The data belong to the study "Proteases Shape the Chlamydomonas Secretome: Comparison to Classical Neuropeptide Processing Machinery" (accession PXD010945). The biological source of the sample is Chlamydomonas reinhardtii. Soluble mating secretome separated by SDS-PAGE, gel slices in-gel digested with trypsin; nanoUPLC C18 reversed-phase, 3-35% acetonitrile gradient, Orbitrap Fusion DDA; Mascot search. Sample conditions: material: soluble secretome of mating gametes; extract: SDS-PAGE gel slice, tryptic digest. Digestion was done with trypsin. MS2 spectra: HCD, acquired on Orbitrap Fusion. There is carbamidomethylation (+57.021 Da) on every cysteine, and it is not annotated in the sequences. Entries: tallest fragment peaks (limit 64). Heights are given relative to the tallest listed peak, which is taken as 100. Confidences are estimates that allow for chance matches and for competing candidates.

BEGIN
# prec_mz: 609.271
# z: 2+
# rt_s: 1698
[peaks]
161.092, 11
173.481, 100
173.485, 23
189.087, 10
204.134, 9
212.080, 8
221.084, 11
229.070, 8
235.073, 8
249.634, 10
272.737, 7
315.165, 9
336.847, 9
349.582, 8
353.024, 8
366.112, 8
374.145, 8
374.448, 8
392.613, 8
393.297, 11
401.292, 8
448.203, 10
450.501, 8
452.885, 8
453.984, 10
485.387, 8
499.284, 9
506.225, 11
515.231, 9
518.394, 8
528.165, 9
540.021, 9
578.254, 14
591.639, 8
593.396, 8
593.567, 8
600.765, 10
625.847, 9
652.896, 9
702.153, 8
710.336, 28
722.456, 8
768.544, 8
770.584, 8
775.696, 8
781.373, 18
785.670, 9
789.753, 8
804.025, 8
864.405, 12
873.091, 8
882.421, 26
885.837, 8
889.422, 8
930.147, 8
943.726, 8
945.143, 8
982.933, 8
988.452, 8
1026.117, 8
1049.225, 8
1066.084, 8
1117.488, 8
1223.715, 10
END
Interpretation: TSM(ox)TAYVDEGK
ID confidence: 99%
Mods: oxidation on M3
Intensity explained: 22%
Bonds covered: 6 of 10
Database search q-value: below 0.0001
Taxon: Chlamydomonas reinhardtii
Order not fixed by the main ion series: T1-S2, Y6-V7, D8-E9, G10-K11
Explained peaks: 204.134 y2+; 448.203 y4+; 710.336 y6+; 781.373 y7+; 882.421 y8+; 515.231 y9++; 189.087 b2+; 315.165 y3-H2O+; 864.405 y8-H2O+; 506.225 y9-H2O++; 161.092 a2+